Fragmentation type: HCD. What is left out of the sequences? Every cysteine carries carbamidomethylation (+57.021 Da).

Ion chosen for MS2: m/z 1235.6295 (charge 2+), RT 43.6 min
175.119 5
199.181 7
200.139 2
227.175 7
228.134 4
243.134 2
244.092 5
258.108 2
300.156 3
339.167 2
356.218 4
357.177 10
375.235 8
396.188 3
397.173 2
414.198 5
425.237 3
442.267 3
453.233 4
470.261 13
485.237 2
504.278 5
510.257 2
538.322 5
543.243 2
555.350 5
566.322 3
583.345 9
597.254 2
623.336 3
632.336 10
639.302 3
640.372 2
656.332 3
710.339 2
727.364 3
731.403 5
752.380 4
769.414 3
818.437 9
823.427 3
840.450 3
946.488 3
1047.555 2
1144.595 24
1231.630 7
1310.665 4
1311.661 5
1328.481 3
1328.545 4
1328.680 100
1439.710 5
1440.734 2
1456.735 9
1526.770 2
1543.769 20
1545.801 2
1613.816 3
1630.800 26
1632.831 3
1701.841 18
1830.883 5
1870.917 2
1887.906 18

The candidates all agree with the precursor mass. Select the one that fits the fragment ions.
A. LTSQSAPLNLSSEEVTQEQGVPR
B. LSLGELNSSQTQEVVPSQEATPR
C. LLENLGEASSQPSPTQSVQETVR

The peptide is LLENLGEASSQPSPTQSVQETVR (C). Per candidate, the matched b and y ions number 2 for A, 1 for B and 23 for C.

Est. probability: 0.99
Interpreted peaks: y1 at 175.119; a2 at 199.181; int(NL-CO) at 200.139; b2 at 227.175; int(NL) at 228.134; int(LE) at 243.134; int(EN) at 244.092; int(QE) at 258.108; int(LGE) at 300.156; int(LEN-H2O) at 339.167; b3 at 356.218; int(LEN) at 357.177; y3 at 375.235; int(ENLG) at 414.198; a4 at 442.267; b4-NH3 at 453.233; b4 at 470.261; y4 at 504.278; a5 at 555.350; b5-NH3 at 566.322; b5 at 583.345; b6-NH3 at 623.336; y5 at 632.336; b6 at 640.372; y12-NH3²⁺ at 656.332; y6 at 731.403; b7-NH3 at 752.380; b7 at 769.414; y7 at 818.437; b8-NH3 at 823.427; b8 at 840.450; y8 at 946.488; y10 at 1144.595; y11 at 1231.630; y12-H2O at 1310.665; y12-NH3 at 1311.661; y12 at 1328.680; y13-NH3 at 1439.710; y13 at 1456.735; y14 at 1543.769; y15 at 1630.800; y16 at 1701.841; y17 at 1830.883; y18 at 1887.906